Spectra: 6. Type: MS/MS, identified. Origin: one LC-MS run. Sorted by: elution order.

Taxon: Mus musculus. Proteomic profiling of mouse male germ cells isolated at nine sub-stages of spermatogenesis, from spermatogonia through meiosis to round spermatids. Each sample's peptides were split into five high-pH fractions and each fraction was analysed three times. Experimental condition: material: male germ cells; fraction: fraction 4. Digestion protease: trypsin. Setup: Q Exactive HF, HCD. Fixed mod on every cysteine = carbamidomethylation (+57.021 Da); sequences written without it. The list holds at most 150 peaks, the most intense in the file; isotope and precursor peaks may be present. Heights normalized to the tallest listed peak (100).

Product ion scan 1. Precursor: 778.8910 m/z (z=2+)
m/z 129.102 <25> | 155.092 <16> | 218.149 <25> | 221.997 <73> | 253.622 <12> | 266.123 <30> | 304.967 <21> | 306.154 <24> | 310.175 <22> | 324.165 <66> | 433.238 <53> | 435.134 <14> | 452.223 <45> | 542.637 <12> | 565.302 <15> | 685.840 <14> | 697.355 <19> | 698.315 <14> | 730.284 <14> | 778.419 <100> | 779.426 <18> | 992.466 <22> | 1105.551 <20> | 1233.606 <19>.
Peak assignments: 218.149 = y2 +AK | 433.238 = y4 +SQ | 992.466 = y10 | 1105.551 = y11 +L | 1233.606 = y12 +Q | 685.840 = y13++ +H | 324.165 = b3 +SVH | 452.223 = b4 +Q | 565.302 = b5 +L | 129.102 = y1-H2O | 306.154 = b3-H2O | 266.123 = int(HQ)
Peptide matches: {"SVHQLGSNMAVSQAK": "probable, 90%"}

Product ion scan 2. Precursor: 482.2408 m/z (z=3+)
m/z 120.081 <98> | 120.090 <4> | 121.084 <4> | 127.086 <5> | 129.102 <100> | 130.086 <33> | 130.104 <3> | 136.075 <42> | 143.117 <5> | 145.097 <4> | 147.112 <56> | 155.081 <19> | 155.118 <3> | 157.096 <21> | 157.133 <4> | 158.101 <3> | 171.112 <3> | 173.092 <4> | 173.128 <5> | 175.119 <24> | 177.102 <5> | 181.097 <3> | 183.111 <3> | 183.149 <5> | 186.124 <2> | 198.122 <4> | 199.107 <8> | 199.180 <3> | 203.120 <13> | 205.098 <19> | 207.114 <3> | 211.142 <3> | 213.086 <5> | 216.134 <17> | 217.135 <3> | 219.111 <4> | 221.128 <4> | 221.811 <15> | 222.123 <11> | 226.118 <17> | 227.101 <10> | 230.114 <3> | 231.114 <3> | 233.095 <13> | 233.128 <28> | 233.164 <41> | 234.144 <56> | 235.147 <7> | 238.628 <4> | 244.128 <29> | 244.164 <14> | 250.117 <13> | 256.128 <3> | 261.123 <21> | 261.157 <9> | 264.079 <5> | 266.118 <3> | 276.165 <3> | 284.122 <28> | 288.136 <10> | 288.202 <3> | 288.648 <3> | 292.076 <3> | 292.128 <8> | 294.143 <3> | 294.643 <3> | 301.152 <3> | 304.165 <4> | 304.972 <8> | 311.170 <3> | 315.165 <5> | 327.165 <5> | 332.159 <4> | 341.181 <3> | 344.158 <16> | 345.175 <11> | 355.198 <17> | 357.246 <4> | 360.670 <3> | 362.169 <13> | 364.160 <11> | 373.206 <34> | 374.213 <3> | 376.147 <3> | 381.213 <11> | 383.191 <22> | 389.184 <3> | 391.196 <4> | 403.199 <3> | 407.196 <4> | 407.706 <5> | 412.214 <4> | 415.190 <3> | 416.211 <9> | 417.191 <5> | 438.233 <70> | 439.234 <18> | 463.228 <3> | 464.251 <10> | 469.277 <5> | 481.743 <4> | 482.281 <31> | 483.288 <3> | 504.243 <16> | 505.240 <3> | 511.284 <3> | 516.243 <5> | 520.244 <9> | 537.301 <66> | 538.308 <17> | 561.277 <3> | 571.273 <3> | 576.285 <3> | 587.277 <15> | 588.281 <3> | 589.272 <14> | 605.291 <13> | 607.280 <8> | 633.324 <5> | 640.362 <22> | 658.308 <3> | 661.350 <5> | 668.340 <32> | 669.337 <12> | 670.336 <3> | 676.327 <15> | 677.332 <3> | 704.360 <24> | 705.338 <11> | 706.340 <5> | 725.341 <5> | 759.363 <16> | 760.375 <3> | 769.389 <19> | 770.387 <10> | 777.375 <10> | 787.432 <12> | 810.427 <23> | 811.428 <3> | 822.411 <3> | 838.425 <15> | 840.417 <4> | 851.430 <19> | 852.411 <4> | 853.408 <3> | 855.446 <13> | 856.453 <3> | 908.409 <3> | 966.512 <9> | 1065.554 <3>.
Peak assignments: 147.112 = y1 +K | 234.144 = y2 +S | 381.213 = y3 +F | 438.233 = y4 +G | 537.301 = y5 +V | 668.340 = y6 +M | 769.389 = y7 +T | 840.417 = y8 +A | 244.128 = b2 +KD | 341.181 = b3 +P | 504.243 = b4 +Y | 605.291 = b5 +T | 676.327 = b6 +A | 777.375 = b7 +T | 908.409 = b8 +M | 129.102 = y1-H2O | 130.086 = y1-NH3 | 822.411 = y8-H2O | 226.118 = b2-H2O | 227.101 = b2-NH3 | 587.277 = b5-H2O | 294.143 = b5-H2O++ | 759.363 = b7-H2O | 216.134 = a2 | 145.097 = int(TA-CO) | 155.081 = int(TA-H2O) | 157.096 = int(VG) | 173.092 = int(TA) | 177.102 = int(GF-CO) | 203.120 = int(MV-CO) | 205.098 = int(GF) | 213.086 = int(DP) | 231.114 = int(MV) | 233.095 = int(TM) | 233.128 = int(PY-CO) | 261.123 = int(PY) | 288.136 = int(MVG) | 292.128 = int(GFS) | 304.165 = int(VGF) | 344.158 = int(PYT-H2O) | 362.169 = int(PYT) | 376.147 = int(DPY) | 389.184 = int(TMVG) | 391.196 = int(VGFS) | 403.199 = int(ATMV) | 120.081 = Imm-F | 136.075 = Imm-Y | 121.084 = Imm-F isotope | 130.104 = y1-H2O isotope | 158.101 = int(VG) isotope | 235.147 = y2 isotope | 439.234 = y4 isotope | 538.308 = y5 isotope | 588.281 = b5-H2O isotope | 677.332 = b6 isotope | 770.387 = y7 isotope
Peptide matches: {"KDPYTATMVGFSK": "confident, 99%"}

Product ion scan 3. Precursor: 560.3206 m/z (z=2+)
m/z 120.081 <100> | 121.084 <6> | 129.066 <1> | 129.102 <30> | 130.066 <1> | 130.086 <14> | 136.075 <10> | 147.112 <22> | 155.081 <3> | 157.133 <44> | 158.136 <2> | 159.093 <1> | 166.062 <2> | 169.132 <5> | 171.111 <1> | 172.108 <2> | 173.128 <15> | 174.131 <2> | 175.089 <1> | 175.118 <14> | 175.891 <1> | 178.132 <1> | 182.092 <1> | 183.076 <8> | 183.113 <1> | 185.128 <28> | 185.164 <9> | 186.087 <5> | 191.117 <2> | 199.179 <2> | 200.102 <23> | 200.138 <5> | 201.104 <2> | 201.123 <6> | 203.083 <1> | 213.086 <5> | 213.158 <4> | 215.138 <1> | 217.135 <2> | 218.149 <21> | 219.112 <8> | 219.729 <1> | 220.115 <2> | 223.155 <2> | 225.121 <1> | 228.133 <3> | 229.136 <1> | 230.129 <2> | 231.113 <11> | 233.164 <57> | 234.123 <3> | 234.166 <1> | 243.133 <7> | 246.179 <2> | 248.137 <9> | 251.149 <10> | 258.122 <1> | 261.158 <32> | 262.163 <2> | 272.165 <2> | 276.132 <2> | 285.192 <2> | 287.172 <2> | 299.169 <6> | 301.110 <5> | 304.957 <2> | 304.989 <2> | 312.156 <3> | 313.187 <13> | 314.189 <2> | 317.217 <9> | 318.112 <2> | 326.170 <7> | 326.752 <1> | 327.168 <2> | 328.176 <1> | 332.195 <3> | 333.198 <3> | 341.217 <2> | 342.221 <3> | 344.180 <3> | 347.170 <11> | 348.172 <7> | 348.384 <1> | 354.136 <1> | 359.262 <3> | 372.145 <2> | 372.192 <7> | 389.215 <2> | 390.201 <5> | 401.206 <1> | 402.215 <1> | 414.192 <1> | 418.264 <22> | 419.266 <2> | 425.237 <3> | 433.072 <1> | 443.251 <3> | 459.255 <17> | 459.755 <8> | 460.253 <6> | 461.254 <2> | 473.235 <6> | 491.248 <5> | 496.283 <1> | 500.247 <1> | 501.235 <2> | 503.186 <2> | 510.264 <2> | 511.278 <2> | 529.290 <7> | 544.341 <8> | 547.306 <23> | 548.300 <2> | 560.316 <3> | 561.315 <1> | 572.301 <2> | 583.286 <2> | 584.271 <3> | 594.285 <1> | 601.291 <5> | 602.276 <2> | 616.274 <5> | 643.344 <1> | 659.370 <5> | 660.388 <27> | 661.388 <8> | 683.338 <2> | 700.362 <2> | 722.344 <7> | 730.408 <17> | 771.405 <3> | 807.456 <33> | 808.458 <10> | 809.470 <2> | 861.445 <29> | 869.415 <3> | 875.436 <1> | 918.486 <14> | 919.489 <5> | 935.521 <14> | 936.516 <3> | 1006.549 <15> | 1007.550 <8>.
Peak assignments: 147.112 = y1 +K | 218.149 = y2 +A | 317.217 = y3 +V | 418.264 = y4 +T | 547.306 = y5 +E | 660.388 = y6 +L | 807.456 = y7 +F | 935.521 = y8 +Q | 1006.549 = y9 +A | 185.128 = b2 +IA | 313.187 = b3 +Q | 129.102 = y1-H2O | 130.086 = y1-NH3 | 200.138 = y2-H2O | 201.123 = y2-NH3 | 529.290 = y5-H2O | 918.486 = y8-NH3 | 459.255 = y8-H2O++ | 157.133 = a2 | 285.192 = a3 | 171.111 = int(VA) | 172.108 = int(AQ-CO) | 200.102 = int(AQ) | 215.138 = int(LE-CO) | 225.121 = int(LE-H2O) | 233.164 = int(FL-CO) | 243.133 = int(LE) | 248.137 = int(QF-CO) | 261.158 = int(FL) | 276.132 = int(QF) | 326.170 = int(LET-H2O) | 344.180 = int(LET) | 347.170 = int(AQF) | 372.192 = int(FLE-H2O) | 389.215 = int(QFL) | 390.201 = int(FLE) | 443.251 = int(LETV) | 460.253 = int(AQFL) | 491.248 = int(FLET) | 120.081 = Imm-F | 121.084 = Imm-F isotope | 158.136 = a2 isotope | 201.104 = int(AQ) isotope | 234.166 = int(FL-CO) isotope | 262.163 = int(FL) isotope | 314.189 = b3 isotope | 419.266 = y4 isotope | 459.755 = y8-H2O++ isotope | 461.254 = int(AQFL) isotope | 661.388 = y6 isotope | 808.458 = y7 isotope | 919.489 = y8-NH3 isotope | 936.516 = y8 isotope | 1007.550 = y9 isotope
Peptide matches: {"IAQFLETVAK": "confident, 99%"}

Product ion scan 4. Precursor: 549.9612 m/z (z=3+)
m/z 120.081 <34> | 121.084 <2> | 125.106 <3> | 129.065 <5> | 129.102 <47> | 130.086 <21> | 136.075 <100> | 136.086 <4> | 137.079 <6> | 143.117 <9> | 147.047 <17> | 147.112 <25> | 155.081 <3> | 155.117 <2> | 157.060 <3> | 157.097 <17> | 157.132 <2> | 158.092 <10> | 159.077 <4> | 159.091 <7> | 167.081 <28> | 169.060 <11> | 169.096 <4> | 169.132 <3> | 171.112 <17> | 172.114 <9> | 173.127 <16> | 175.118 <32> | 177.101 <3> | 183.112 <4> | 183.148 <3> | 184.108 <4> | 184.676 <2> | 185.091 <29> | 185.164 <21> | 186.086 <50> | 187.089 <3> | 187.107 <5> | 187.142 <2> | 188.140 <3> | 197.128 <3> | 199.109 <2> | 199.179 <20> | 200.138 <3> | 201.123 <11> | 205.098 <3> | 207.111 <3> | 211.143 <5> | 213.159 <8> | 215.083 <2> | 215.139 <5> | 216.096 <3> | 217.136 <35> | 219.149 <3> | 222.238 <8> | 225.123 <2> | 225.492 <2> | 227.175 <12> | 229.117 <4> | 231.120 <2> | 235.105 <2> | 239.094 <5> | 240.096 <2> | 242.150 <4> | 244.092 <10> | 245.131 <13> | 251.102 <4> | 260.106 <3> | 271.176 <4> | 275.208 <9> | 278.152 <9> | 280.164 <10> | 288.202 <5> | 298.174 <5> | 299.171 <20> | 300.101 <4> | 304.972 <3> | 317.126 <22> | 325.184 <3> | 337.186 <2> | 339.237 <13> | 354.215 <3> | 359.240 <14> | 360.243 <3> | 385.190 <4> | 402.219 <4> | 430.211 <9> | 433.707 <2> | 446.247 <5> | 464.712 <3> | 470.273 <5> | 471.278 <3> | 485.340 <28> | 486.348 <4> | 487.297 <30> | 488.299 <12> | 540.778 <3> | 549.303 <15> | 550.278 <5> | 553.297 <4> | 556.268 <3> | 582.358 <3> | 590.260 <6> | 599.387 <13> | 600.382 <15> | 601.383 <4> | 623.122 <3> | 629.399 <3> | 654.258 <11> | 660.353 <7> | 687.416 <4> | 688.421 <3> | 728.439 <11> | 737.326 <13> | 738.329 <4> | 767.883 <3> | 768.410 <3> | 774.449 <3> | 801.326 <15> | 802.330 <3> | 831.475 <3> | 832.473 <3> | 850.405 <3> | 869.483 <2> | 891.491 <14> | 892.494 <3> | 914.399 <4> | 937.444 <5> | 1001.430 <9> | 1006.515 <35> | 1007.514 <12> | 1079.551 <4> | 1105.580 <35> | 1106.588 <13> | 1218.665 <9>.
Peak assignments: 147.112 = y1 +K | 275.208 = y2 +K | 485.340 = y4 +PL | 599.387 = y5 +N | 728.439 = y6 +E | 891.491 = y7 +Y | 446.247 = y7++ | 1006.515 = y8 +D | 1105.580 = y9 +V | 553.297 = y9++ | 1218.665 = y10 +I | 171.112 = b2 +LG | 299.171 = b3 +Q | 430.211 = b4 +M | 129.102 = y1-H2O | 130.086 = y1-NH3 | 582.358 = y5-NH3 | 143.117 = a2 | 271.176 = a3 | 317.126 = int(GQM) | 325.184 = int(NPL) | 339.237 = int(PLK) | 136.075 = Imm-Y | 137.079 = Imm-Y isotope | 486.348 = y4 isotope | 892.494 = y7 isotope | 1007.514 = y8 isotope | 1106.588 = y9 isotope
Peptide matches: {"LGQMIVDYENPLKK": "confident, 99%"}
Apparently also in the isolation window: KHEALM[Oxidation]SDLSAYGSSIQALR (4+, m/z 549.03): 175.118 = y1 | 288.202 = y2 | 359.240 = y3 | 487.297 = y4 | 600.382 = y5 | 687.416 = y6 | 774.449 = y7

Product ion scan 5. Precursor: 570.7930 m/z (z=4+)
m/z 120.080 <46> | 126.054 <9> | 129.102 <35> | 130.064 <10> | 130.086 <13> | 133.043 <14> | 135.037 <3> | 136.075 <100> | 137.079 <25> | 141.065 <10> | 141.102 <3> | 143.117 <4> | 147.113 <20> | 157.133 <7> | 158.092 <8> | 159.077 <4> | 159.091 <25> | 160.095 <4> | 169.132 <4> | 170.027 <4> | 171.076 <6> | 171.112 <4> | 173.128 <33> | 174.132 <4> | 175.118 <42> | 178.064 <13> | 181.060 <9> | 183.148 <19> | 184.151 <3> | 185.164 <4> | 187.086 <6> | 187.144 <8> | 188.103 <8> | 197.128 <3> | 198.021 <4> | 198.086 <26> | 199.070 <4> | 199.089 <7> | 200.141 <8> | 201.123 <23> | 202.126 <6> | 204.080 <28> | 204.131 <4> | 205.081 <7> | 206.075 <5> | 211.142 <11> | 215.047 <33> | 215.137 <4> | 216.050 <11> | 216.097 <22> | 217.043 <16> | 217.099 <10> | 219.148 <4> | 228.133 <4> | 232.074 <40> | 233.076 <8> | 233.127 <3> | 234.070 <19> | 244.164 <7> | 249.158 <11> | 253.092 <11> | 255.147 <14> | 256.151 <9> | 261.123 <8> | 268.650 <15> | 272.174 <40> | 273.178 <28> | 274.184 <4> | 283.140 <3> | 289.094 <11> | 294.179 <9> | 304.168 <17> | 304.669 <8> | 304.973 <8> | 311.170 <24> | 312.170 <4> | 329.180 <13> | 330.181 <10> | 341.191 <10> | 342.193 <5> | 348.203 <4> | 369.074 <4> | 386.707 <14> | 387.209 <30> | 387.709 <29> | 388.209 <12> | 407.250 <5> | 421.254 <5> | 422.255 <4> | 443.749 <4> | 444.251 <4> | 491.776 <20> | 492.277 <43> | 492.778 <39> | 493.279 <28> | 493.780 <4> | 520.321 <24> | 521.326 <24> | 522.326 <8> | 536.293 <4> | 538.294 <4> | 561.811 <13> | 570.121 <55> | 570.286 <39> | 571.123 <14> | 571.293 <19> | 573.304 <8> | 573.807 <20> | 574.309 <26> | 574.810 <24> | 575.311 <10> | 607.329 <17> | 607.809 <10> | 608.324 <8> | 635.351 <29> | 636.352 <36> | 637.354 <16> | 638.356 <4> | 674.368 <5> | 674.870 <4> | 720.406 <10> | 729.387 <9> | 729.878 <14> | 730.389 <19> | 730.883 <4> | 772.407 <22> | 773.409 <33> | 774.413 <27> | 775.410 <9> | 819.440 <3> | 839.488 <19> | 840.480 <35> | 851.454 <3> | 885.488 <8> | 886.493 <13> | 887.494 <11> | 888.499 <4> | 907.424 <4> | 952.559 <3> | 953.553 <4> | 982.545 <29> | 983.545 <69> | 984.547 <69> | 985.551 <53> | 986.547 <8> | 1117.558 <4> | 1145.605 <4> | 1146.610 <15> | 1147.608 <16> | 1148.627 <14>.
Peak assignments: 147.113 = y1 +K | 294.179 = y2 +F | 197.128 = y3++ +V | 907.424 = y7 | 1117.558 = y9 +PI | 607.809 = y10++ +P | 407.250 = b3 +RIH | 204.131 = b3++ | 536.293 = b4 +E | 268.650 = b4++ | 607.329 = b5 +A | 304.168 = b5++ | 720.406 = b6 +I | 851.454 = b7 +M | 129.102 = y1-H2O | 130.086 = y1-NH3 | 573.304 = b10-H2O++ | 120.080 = Imm-F | 304.669 = b5++ isotope
Peptide matches: {"RIHEAIMQSPPIHDFDVFK": "probable, 90%"}

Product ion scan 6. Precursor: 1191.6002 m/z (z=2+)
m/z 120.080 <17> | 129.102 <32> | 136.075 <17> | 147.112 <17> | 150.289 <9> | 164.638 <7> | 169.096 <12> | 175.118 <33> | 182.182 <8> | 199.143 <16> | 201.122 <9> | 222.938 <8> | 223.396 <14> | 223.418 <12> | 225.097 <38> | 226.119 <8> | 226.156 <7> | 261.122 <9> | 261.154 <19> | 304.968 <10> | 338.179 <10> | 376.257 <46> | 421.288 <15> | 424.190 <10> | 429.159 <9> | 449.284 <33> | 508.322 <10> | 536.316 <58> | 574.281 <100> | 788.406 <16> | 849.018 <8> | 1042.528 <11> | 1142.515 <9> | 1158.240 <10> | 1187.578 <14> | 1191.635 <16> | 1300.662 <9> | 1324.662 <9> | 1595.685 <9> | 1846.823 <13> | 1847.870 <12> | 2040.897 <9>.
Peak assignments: 147.112 = y1 +K | 261.154 = y2 +N | 574.281 = y5 +PSE | 788.406 = y7 +TL | 199.143 = b2 +VV | 449.284 = b4 +IH | 536.316 = b5 +S | 129.102 = y1-H2O | 421.288 = a4 | 508.322 = a5 | 338.179 = int(IHS) | 136.075 = Imm-Y
Peptide matches: {"VVIHSPYVYEIYMTLPSENK": "probable, 90%"}